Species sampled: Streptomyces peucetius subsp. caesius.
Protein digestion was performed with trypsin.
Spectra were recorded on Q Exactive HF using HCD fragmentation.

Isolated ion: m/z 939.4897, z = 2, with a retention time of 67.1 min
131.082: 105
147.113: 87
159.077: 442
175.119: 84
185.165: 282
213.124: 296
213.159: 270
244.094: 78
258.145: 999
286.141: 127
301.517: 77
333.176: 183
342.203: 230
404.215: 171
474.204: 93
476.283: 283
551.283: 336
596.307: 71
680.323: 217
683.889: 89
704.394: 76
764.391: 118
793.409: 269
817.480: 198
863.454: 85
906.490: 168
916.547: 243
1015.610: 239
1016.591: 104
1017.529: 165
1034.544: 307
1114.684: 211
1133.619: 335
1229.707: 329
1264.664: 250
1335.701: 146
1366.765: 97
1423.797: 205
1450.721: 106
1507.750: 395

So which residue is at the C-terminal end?
K (lysine).

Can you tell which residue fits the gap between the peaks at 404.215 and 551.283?
That is a gap of 147.068, so it matches phenylalanine (F) (residue mass 147.068).

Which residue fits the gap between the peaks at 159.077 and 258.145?
It works out to 99.068, which fits valine (V) (residue mass 99.068).

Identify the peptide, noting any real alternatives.
SAVIGDAMVQILEFAGEK
Posterior probability: 0.99

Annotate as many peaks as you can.
m/z 147.11: y1
m/z 333.18: y3
m/z 404.22: y4
m/z 551.28: y5
m/z 680.32: y6
m/z 793.41: y7
m/z 906.49: y8
m/z 1034.54: y9
m/z 1133.62: y10
m/z 1264.66: y11
m/z 1335.70: y12
m/z 1450.72: y13
m/z 1507.75: y14
m/z 159.08: b2
m/z 258.15: b3
m/z 1017.53: y9-NH3
m/z 596.31: b7-H2O
m/z 131.08: a2
m/z 185.17: int(VI-CO)
m/z 213.16: int(VI)
m/z 244.09: int(GDA)
m/z 286.14: int(IGD)

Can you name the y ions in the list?
y1, y3, y4, y5, y6, y7, y8, y9, y10, y11, y12, y13 and y14.

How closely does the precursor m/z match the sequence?
The theoretical value, m/z 939.4875, yields a relative error of +2.3 ppm.